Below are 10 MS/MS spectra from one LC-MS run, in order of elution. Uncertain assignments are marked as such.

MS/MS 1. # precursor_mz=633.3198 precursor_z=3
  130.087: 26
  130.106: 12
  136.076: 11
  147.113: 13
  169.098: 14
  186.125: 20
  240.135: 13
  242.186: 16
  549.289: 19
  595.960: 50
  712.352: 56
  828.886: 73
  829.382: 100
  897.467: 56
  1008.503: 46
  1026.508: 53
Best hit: LKGTEDEVEK[Carbamidomethyl]YSESVK (prob. 35%)
Peak assignments: 829.382 -> y14^2 M+1 | 828.886 -> y14^2 | 712.352 -> y6 | 897.467 -> y7 | 1026.508 -> y8 | 1008.503 -> y8-H2O | 130.087 -> y1-NH3 | 186.125 -> int. KG | 549.289 -> y5 | 242.186 -> b2 | 147.113 -> y1 | 136.076 -> immonium Y

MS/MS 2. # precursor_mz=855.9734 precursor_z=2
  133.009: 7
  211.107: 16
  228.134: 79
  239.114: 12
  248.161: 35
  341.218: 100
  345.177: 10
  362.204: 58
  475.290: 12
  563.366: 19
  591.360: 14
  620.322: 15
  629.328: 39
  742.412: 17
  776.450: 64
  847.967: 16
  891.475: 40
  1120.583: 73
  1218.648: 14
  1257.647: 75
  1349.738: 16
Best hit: VQLLHTQN[Deamidated]TSLINTK (prob. 99%)
Error: +0.6 ppm; Backbone bonds with an ion: 9 of 14; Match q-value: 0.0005
Peak assignments: 341.218 -> b3 | 228.134 -> b2 | 1257.647 -> y11 | 1120.583 -> y10 | 776.450 -> y7 | 362.204 -> y3 | 891.475 -> y8 | 629.328 -> y11^2 | 248.161 -> y2 | 563.366 -> a5 | 742.412 -> y13^2 | 1349.738 -> b12 | 211.107 -> b2-NH3 | 620.322 -> y11-H2O^2 | 1218.648 -> b11-H2O | 591.360 -> b5 | 475.290 -> y4 | 239.114 -> int. HT | 345.177 -> y3-NH3

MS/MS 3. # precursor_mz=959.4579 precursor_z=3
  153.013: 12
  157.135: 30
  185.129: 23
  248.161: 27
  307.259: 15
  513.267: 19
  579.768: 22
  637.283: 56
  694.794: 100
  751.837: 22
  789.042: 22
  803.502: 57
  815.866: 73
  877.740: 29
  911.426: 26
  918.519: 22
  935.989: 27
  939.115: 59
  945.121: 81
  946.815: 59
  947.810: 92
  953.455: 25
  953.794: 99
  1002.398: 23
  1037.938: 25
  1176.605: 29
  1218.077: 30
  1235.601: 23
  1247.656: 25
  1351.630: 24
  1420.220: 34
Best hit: ALQEAHQQTLDDLQAEEDKVNTLTK + a calcium ion in place of two protons (+37.947 Da) (site open) (prob. 40%)
Peak assignments: 694.794 -> b12^2 | 953.794 -> parent-NH3^3 | 803.502 -> y7 | 637.283 -> b11^2 | 157.135 -> a2 | 1218.077 -> y21^2 | 1176.605 -> y10 | 248.161 -> y2 | 1247.656 -> y11 | 953.455 -> parent-H2O^3 | 185.129 -> b2 | 918.519 -> y8 | 513.267 -> b5

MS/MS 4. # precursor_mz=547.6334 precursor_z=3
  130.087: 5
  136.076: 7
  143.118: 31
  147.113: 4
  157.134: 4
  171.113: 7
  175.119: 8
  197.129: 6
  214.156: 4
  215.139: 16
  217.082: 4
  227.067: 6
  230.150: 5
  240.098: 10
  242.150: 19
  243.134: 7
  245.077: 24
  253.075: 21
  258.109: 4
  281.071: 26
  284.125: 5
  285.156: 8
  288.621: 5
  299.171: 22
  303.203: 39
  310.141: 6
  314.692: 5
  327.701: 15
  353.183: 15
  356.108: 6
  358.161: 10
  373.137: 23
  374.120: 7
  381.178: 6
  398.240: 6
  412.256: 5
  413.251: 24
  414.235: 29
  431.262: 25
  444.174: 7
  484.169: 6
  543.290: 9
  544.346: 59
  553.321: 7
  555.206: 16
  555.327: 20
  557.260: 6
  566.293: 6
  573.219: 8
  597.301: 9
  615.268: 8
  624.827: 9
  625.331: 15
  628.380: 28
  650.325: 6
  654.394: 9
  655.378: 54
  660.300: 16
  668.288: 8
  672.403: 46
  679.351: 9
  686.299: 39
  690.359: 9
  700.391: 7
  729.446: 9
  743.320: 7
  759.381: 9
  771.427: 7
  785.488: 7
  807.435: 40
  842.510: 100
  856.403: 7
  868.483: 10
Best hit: IEDEQAIGIQLQK[Formyl]K (prob. 90%)
Error: +0.2 ppm; Backbone bonds with an ion: 11 of 13; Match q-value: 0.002
Peak assignments: 842.510 -> y7 | 544.346 -> y4 | 655.378 -> y5-NH3 | 672.403 -> y5 | 303.203 -> y2 | 686.299 -> b6 | 143.118 -> int. IG-CO | 414.235 -> y3-NH3 | 431.262 -> y3 | 245.077 -> int. ED | 413.251 -> y3-H2O | 373.137 -> int. DEQ | 299.171 -> int. GIQ | 242.150 -> int. IQ | 215.139 -> a2 | 240.098 -> int. EQ-H2O | 358.161 -> b3 | 615.268 -> b5 | 668.288 -> b6-H2O | 285.156 -> int. QK[Formyl] | 856.403 -> b8 | 243.134 -> b2 | 171.113 -> int. IG | 374.120 -> int. EDE | 444.174 -> int. DEQA | 785.488 -> y6 | 398.240 -> int. LQK[Formyl] | 356.108 -> int. EDE-H2O | 227.067 -> int. ED-H2O | 412.256 -> int. IGIQ | 130.087 -> y1-NH3 | 147.113 -> y1 | 258.109 -> int. EQ | 214.156 -> int. IQ-CO | 217.082 -> int. ED-CO

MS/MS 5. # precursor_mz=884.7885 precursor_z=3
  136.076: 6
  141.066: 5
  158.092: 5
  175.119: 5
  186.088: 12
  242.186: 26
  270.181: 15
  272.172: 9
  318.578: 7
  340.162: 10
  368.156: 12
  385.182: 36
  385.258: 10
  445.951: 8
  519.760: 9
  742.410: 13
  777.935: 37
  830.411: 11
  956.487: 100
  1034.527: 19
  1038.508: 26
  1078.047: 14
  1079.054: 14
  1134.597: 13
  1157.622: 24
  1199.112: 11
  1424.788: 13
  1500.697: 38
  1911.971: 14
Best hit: NAAGAISK[Formyl]PSDSTGPITAKDEVELPR (prob. 40%)
Peak assignments: 956.487 -> y18^2 | 385.182 -> b5 | 1157.622 -> y10 | 1034.527 -> y19^2 | 1078.047 -> y20^2 | 1911.971 -> y18 | 1424.788 -> y13 | 1134.597 -> y21^2 | 742.410 -> y6 | 186.088 -> b2 | 368.156 -> b5-NH3 | 385.258 -> y3 | 272.172 -> y2 | 175.119 -> y1 | 158.092 -> a2

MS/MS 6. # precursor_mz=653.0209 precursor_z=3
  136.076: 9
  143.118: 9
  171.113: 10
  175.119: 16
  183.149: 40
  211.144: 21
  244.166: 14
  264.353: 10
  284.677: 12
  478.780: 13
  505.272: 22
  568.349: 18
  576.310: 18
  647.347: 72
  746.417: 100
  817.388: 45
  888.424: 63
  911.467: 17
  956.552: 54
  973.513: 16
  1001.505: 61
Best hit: GYDLRPDAIPIVAAK[Formyl]SSR (prob. 30%)
Peak assignments: 746.417 -> y7 | 647.347 -> y6 | 888.424 -> b8 | 1001.505 -> b9 | 956.552 -> y9 | 817.388 -> b7 | 183.149 -> int. IP-CO | 505.272 -> y4 | 211.144 -> int. IP | 576.310 -> y5 | 973.513 -> a9 | 175.119 -> y1 | 478.780 -> y9^2 | 171.113 -> int. VA | 136.076 -> immonium Y | 143.118 -> int. VA-CO

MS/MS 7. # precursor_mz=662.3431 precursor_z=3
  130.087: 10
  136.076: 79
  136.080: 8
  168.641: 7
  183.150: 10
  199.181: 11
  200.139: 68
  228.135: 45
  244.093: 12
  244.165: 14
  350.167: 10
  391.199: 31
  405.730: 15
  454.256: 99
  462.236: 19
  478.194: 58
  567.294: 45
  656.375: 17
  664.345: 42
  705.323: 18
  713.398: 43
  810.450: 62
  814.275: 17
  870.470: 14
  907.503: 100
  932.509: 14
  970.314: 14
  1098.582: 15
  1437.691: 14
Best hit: [Carbamidomethyl]-AVYAQDPLYPPGPPAFPK (prob. 70%)
Peak assignments: 907.503 -> y9 | 454.256 -> y9^2 | 136.076 -> immonium Y | 200.139 -> a2 | 810.450 -> y8 | 478.194 -> int. YAQD | 567.294 -> int. PGPPAF | 228.135 -> b2 | 713.398 -> y7 | 391.199 -> b3 | 462.236 -> b4 | 705.323 -> b6 | 656.375 -> y6 | 405.730 -> y8^2 | 244.165 -> y2 | 244.093 -> int. QD | 130.087 -> y1-NH3

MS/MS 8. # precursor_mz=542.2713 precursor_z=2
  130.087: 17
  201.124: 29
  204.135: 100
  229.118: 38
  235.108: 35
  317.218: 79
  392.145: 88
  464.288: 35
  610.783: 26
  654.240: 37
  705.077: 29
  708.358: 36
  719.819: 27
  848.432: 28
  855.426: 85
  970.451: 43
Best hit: unidentified

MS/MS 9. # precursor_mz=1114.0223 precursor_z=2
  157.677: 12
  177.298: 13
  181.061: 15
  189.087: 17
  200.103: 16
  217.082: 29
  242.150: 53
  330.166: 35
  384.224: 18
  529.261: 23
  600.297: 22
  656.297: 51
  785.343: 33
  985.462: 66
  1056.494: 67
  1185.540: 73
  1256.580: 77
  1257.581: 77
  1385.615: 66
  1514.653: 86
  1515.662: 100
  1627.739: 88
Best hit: SELQAALEEAEASLEH[Carbamidomethyl]EEGK (prob. 50%); else SELQAALEEAEASLEHE[Carbamidomethyl]EGK (prob. 10%); else SELQAALEEAEASLEHEE[Carbamidomethyl]GK (prob. 10%)
Peak assignments, taking the likeliest candidate: 1515.662 -> y13 M+1 | 1627.739 -> y14 | 1514.653 -> y13 | 1257.581 -> y11 M+1 | 1256.580 -> y11 | 1185.540 -> y10 | 1056.494 -> y9 | 985.462 -> y8 | 1385.615 -> y12 | 242.150 -> int. LQ | 656.297 -> y5 | 330.166 -> b3 | 785.343 -> y6 | 217.082 -> b2 | 529.261 -> b5 | 600.297 -> b6 | 384.224 -> int. LQAA | 189.087 -> a2 | 200.103 -> int. QA

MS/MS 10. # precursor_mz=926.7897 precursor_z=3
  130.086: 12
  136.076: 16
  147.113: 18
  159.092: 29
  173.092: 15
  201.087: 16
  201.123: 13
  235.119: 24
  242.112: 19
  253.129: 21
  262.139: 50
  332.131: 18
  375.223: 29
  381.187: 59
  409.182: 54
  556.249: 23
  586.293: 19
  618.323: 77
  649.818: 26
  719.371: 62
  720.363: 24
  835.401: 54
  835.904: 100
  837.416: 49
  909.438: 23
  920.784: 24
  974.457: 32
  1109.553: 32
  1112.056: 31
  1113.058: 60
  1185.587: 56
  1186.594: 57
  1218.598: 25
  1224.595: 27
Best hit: AEAHFSLIH[Carbamidomethyl]YAGTVDYNITGWLDK (prob. 30%)
Peak assignments: 835.904 -> b15^2 M+1 | 618.323 -> y5 | 719.371 -> y6 | 381.187 -> a4 | 1185.587 -> y20^2 | 409.182 -> b4 | 835.401 -> b15^2 | 262.139 -> y2 | 1109.553 -> y9 | 1112.056 -> y19^2 | 375.223 -> y3 | 159.092 -> immonium W | 1224.595 -> y10 | 920.784 -> parent-H2O^3 | 556.249 -> b5 | 147.113 -> y1 | 136.076 -> immonium Y | 201.087 -> b2 | 173.092 -> a2 | 201.123 -> int. SL | 130.086 -> y1-NH3

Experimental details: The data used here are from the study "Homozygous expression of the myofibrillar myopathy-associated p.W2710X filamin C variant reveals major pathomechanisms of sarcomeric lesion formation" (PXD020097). The sample under study is from Mus musculus. Conditions of this sample: material: soleus muscle fiber sarcoplasm, laser-microdissected; extract: tryptic digest. The proteins had been digested by trypsin. Which instrument? Q Exactive.